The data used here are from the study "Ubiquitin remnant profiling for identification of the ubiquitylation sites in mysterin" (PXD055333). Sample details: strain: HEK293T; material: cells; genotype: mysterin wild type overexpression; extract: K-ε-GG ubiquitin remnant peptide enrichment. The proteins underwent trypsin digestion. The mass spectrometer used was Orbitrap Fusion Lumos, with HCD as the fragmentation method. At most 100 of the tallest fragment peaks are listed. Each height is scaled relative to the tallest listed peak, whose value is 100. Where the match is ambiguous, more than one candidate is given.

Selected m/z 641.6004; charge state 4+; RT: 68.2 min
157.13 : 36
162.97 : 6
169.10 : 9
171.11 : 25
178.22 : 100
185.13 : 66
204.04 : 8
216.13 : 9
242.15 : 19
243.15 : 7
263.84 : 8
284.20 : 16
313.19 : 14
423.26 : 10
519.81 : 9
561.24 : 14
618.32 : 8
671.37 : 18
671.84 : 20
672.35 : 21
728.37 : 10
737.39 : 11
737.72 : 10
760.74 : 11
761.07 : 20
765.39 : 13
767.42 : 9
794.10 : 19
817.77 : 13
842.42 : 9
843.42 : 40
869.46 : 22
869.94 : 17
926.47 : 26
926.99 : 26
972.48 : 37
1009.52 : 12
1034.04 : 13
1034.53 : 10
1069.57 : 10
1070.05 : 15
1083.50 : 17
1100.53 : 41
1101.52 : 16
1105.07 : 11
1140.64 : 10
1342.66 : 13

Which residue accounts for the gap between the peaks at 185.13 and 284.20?
The residue mass of valine (V) is 99.07, which matches the gap of 99.07.

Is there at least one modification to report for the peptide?
Yes. Modification(s): a diglycine remnant of ubiquitin on K14.

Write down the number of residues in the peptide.
23 residues long.

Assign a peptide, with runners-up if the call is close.
IAVAAASKPAVEIK[GG]QEGDTFYIK
Match confidence: 98%
Other contenders: none found

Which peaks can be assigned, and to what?
mz,ion
423.26,y3 +YIK
671.37,y5 +TF
843.42,y7 +GD
972.48,y8 +E
1100.53,y9 +Q
1342.66,y10 +K[GG]
671.84,y10(2+)
728.37,y11(2+) +I
842.42,y13(2+) +VE
926.47,y15(2+) +PA
1034.04,y17(2+) +SK
1069.57,y18(2+) +A
1105.07,y19(2+) +A
760.74,y20(3+) +A
185.13,b2 +IA
284.20,b3 +V
1083.50,y9-NH3
157.13,a2
169.10,PA internal
171.11,AV internal
216.13,SK internal
242.15,AVA internal
313.19,SKP internal
761.07,y20(3+) iso1

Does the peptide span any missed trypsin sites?
Zero missed sites.

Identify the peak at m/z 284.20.
What appears at m/z 284.20 is b3, namely the first 3 residues (IAV), charge 1+.

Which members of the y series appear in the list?
y3, y5, y7, y8, y9, y10, y11, y13, y15, y17, y18, y19 and y20.

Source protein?
Cellular retinoic acid-binding protein 2 (CRABP2, P29373), residues 32 to 54.